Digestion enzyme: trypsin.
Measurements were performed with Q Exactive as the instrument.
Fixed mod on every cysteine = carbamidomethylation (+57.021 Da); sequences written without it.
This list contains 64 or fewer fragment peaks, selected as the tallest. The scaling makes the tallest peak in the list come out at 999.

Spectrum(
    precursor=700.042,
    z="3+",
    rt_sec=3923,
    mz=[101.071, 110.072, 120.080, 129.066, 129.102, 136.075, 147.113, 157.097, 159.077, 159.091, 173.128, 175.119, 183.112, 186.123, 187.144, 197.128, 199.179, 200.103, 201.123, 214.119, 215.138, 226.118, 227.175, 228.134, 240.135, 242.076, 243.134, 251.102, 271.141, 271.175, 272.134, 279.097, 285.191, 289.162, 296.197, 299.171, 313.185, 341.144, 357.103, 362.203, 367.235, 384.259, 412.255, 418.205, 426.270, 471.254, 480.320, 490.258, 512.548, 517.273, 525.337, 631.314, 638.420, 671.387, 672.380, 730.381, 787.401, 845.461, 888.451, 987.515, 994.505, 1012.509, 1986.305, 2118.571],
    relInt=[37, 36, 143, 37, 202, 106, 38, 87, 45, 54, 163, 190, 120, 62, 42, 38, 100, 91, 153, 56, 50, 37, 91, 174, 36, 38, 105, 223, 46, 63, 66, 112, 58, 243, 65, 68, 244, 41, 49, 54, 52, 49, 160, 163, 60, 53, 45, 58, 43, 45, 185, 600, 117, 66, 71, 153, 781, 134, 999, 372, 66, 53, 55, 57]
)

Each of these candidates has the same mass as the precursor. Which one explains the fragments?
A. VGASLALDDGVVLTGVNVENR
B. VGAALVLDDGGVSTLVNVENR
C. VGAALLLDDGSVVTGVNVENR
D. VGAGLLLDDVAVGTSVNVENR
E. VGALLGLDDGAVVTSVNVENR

C fits best. The number of matched b and y ions is 10 for A, 10 for B, 15 for C, 8 for D and 8 for E.

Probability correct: 0.99
Identified fragments: 888.451 [y8], 787.401 [y7], 631.314 [y5], 987.515 [y9], 313.185 [internal VNV], 289.162 [y2], 129.102 [a2], 175.119 [y1], 525.337 [b6], 228.134 [b3], 173.128 [internal VT-CO], 418.205 [y3], 412.255 [b5], 730.381 [y6], 201.123 [internal VT], 183.112 [internal VT-H2O], 638.420 [b7], 199.179 [internal LL-CO], 200.103 [internal GAA], 227.175 [internal LL], 157.097 [b2], 299.171 [b4], 272.134 [y2-NH3], 994.505 [b11-H2O], 271.175 [a4], 186.123 [internal VN-CO], 214.119 [internal VN], 384.259 [a5], 271.141 [internal GVN], 159.077 [internal TG], 517.273 [y4], 129.066 [internal GA], 101.071 [internal GA-CO]